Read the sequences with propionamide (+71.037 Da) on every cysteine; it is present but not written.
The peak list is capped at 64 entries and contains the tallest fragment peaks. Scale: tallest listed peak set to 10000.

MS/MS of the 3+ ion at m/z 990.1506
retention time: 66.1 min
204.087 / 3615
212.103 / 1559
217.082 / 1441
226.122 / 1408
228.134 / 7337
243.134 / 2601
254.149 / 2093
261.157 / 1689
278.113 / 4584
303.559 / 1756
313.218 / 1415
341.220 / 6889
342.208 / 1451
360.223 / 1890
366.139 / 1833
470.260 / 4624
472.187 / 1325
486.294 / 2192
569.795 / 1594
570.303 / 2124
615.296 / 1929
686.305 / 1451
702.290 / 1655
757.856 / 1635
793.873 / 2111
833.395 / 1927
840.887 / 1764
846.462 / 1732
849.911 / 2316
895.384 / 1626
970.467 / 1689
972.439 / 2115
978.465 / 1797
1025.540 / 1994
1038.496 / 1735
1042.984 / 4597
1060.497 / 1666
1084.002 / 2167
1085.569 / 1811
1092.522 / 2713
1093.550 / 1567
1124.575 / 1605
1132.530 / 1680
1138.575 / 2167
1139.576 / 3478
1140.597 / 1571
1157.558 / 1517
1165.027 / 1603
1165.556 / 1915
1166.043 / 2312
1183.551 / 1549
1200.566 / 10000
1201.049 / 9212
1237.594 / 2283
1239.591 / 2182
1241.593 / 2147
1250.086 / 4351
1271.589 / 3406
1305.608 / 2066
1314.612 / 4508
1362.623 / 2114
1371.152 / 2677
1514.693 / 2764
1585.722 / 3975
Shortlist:
1) NLLEVSEVEQELACQNDHSSALQNVK, probability 0.90
Monoisotopic mass: 2967.4244 Da; Intensity explained: 47%; Protein: Vacuolar protein sorting-associated protein 45 (VPS45, A4FUX9); Location: 346-371; Organism: Bos taurus; Neutral mass: 2967.430 Da; Stretches of unproven order: N1-L2, S6-E7, Q10-E11, C14-H18, S19-Q23, N24-K26
Ions assigned: 360.223 y(3), 846.462 y(8), 1514.693 y(13), 757.856 y(13)++, 1585.722 y(14), 849.911 y(15)++, 978.465 y(17)++, 1042.984 y(18)++, 1092.522 y(19)++, 1200.566 y(21)++, 1250.086 y(22)++, 1314.612 y(23)++, 1371.152 y(24)++, 228.134 b(2), 341.220 b(3), 470.260 b(4), 1084.002 y(19)-NH3++, 1241.593 y(22)-NH3++, 1305.608 y(23)-H2O++, 1362.623 y(24)-NH3++, 313.218 a(3), 217.082 internal SE, 243.134 internal LE

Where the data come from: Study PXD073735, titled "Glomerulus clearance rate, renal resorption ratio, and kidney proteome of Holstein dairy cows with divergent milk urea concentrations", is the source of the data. In terms of species, the sample is from Bos taurus. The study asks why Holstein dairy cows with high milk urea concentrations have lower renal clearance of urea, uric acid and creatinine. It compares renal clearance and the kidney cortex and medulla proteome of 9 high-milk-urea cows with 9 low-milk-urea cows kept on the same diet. The sample: strain: German Holstein; material: kidney cortex and medulla; medium: total mixed ration, 15% crude protein. Cleaved with trypsin. Tandem mass spectra were obtained on Q Exactive HF.